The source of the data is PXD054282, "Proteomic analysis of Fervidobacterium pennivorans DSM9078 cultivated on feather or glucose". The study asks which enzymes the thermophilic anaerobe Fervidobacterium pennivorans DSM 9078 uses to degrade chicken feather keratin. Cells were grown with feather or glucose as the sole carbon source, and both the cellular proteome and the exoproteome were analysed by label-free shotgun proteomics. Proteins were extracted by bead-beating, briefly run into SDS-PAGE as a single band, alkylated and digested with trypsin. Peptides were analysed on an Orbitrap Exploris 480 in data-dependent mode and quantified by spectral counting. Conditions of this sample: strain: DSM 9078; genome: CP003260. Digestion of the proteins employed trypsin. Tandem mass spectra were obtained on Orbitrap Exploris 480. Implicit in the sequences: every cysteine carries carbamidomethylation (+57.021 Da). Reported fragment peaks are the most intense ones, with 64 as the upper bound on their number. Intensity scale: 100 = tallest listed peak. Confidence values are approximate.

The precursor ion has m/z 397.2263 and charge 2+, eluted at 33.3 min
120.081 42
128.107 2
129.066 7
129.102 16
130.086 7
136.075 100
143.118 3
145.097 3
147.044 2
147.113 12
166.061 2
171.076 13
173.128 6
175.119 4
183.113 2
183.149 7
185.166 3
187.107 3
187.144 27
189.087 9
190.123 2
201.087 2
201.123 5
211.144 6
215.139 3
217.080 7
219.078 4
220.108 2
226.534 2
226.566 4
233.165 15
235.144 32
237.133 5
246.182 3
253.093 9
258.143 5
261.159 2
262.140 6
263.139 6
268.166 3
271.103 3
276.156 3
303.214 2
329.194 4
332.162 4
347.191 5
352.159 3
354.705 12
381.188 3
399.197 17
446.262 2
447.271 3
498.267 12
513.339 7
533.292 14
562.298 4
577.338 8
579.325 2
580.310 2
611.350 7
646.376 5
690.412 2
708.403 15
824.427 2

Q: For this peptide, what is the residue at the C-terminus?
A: Lysine, K.

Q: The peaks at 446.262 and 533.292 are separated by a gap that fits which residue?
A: Delta = 87.030; match: serine (S) (residue mass 87.032).

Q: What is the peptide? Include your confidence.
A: FLSVAEK
Certainty: high, 99%

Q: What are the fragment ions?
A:
147.113	y1 +K
276.156	y2 +E
347.191	y3 +A
446.262	y4 +V
533.292	y5 +S
646.376	y6 +L
261.159	b2 +FL
129.102	y1-H2O
130.086	y1-NH3
258.143	y2-H2O
233.165	a2
120.081	imm(F)
Looks chimeric with: YVTDPLVHDK (3+), giving y2 262.140, b2 263.139, y3 399.197, y4 498.267, y5 611.350, y6 708.403